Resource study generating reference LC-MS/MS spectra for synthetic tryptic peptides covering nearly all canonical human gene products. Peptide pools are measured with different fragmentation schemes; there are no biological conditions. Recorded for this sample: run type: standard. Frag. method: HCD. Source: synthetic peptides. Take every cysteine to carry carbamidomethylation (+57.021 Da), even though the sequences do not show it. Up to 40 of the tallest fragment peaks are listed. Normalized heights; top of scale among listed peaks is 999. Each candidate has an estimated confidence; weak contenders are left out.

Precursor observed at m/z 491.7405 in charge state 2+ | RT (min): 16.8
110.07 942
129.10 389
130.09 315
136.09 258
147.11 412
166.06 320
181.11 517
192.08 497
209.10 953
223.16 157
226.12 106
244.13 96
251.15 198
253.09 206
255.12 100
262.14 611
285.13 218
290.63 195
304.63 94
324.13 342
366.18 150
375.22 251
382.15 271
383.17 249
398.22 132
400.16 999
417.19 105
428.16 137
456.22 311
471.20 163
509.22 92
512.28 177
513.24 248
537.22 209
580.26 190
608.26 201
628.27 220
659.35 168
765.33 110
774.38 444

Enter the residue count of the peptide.
Its length is 8 residues.

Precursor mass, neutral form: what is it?
The expression (m/z − 1.00728) × 2 evaluates to 981.466 Da.

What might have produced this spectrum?
AHDFHLDK (99%)

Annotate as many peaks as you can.
400.16 int HDF
209.10 b2
110.07 immonium H
262.14 y2
181.11 a2
774.38 y6
147.11 y1
129.10 y1-H2O
324.13 b3
130.09 y1-NH3
456.22 y7(2+)
375.22 y3
513.24 int DFHL
285.13 int FH
537.22 int HDFH
253.09 int HD
608.26 b5
251.15 int HL
580.26 a5
512.28 y4
659.35 y5
471.20 b4
223.16 int HL-CO
366.18 int HLD
398.22 int FHL
244.13 y2-H2O
304.63 b5(2+)

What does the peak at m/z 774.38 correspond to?
For m/z 774.38, the assignment is y6: the last 6 residues (DFHLDK), charge 1+.

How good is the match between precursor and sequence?
Calculated m/z 491.7407 implies an error of -0.4 ppm.

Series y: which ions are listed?
y1, y2, y3, y4, y5, y6 and y7.

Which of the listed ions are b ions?
b2, b3, b4 and b5.